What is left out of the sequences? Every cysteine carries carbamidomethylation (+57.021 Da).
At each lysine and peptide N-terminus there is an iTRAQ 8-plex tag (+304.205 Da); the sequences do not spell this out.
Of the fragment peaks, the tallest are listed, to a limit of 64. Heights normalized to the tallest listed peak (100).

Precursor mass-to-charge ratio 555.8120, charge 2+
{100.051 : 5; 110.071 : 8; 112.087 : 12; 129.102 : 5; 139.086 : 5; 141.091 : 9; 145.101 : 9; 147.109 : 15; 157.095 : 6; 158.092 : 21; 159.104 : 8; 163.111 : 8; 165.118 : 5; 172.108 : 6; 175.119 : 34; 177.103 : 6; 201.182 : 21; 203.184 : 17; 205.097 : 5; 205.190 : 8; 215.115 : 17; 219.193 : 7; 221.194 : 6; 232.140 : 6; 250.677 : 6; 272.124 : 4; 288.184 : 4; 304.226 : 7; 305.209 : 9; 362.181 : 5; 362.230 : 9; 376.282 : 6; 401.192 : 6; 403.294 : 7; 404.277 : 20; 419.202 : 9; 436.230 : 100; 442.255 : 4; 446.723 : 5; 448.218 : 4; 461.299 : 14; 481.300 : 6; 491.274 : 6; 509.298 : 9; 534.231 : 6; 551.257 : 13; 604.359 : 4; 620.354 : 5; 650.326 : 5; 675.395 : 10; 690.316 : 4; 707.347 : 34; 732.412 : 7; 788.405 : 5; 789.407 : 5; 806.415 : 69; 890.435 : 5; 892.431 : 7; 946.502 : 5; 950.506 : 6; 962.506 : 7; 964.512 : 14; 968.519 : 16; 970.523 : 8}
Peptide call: GELANFR (more likely than not)
Matched peaks:
mz,ion
175.119,y1
436.230,y3
620.354,y5
362.230,b1
491.274,b2
604.359,b3
675.395,b4
158.092,y1-17
419.202,y3-17
112.087,immonium R-17
305.209,cleaved tag

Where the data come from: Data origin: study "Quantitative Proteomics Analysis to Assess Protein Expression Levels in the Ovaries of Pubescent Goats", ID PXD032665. The biological material was derived from Capra hircus. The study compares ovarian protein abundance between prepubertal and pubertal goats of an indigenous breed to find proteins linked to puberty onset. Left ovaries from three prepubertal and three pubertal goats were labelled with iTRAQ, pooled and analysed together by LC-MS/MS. Protease for the digest: trypsin. Spectra were acquired on Q Exactive HF.